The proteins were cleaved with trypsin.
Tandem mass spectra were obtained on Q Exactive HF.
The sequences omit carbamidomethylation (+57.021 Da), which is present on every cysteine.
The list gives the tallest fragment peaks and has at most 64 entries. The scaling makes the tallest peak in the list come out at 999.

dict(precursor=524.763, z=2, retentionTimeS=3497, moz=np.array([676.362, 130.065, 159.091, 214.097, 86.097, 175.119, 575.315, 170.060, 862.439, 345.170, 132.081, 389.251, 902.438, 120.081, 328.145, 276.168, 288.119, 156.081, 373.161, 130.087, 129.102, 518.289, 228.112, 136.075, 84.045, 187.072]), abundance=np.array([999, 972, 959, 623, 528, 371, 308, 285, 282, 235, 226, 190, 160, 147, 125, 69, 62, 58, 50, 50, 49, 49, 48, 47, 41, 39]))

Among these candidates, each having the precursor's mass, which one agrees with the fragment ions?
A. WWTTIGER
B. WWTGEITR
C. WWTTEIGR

B, sequence WWTGEITR. The b and y ion matches total 5 for A, 8 for B and 5 for C.

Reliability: 99%
Ion assignments: 84.045 [E-H2O immonium]; 86.097 [L/I immonium]; 159.091 [W immonium]; 175.119 [y1]; 187.072 [int(GE)]; 276.168 [y2]; 288.119 [int(TGE)]; 345.170 [a2]; 373.161 [b2]; 389.251 [y3]; 518.289 [y4]; 575.315 [y5]; 676.362 [y6]; 862.439 [y7]